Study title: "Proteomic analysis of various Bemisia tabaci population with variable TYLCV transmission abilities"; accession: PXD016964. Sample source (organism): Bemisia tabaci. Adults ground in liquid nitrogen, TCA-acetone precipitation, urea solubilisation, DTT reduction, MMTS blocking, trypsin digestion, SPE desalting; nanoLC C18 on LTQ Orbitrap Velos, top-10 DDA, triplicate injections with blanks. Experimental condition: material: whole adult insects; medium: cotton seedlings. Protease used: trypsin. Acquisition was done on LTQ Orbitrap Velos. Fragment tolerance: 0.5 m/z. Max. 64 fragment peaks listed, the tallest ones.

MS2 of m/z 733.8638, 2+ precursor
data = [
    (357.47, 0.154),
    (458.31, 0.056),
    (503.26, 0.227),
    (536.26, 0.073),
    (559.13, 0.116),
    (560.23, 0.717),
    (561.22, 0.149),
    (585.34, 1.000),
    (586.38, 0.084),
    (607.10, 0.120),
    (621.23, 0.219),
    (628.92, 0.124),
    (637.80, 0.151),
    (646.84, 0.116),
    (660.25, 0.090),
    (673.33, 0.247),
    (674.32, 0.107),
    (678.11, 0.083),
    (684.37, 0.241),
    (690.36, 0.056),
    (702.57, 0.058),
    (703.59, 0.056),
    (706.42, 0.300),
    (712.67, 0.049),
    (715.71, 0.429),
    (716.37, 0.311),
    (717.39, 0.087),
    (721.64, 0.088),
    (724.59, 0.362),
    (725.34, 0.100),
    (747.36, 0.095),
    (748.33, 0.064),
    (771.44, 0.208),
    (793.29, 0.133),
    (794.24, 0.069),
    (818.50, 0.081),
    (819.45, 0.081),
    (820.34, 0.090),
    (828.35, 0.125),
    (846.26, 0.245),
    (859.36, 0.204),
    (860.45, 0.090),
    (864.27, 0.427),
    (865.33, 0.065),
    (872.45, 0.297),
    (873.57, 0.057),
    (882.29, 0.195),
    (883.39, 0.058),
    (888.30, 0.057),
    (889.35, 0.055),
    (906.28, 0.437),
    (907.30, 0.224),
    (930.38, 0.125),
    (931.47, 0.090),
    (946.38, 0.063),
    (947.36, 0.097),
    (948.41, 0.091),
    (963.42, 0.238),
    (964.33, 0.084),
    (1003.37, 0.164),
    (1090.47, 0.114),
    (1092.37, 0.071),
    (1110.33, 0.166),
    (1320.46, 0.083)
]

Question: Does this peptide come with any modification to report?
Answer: The answer is no.

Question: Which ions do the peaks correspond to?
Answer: 585.34 [y5] | 684.37 [y6] | 771.44 [y7] | 872.45 [y8] | 1003.37 [y9] | 1090.47 [y10] | 646.84 [y12^2+] | 690.36 [y13^2+] | 882.29 [b9] | 1110.33 [b11] | 1320.46 [b13] | 678.11 [b7-H2O] | 864.27 [b9-H2O] | 1092.37 [b11-H2O] | 724.59 [parent-H2O^2+] | 586.38 [y5 isotope] | 865.33 [b9-H2O isotope] | 873.57 [y8 isotope] | 883.39 [b9 isotope]

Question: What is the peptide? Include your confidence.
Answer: SSTTSMTSVPMPLK
Probability: 99%
Lower-ranked matches: none found

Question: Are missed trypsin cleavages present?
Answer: The peptide contains none.